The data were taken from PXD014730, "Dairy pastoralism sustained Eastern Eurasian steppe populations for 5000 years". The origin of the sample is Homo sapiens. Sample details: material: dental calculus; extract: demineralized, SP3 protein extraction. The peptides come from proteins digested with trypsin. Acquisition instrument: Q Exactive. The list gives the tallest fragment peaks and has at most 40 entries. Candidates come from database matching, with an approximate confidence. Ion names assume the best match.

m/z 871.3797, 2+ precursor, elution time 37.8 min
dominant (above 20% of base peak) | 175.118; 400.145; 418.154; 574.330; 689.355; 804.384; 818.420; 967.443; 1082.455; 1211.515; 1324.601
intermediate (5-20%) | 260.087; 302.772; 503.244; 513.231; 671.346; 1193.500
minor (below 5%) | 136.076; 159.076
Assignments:
Y immonium 136.076
b2 159.076
y1 175.118
int. SGD 260.087
b5-18 400.145
b5 418.154
b6-18 513.231
y5 574.330
y6-18 671.346
y6 689.355
y7 804.384
y8 967.443
y10-18 1193.500
y10 1211.515
y11 1324.601
Best match: TGSGDIEN[Deamidated]YN[Deamidated]DATQVR
Conf.: 0.99
Alternative assignments: none
PTMs: deamidation on N8 and deamidation on N10
Molecular formula: C70H108N20O32
Monoisotopic mass: 1740.7439 Da
Error: +0.6 ppm
Matched intensity: 84%
Backbone bonds with an ion: 8 of 15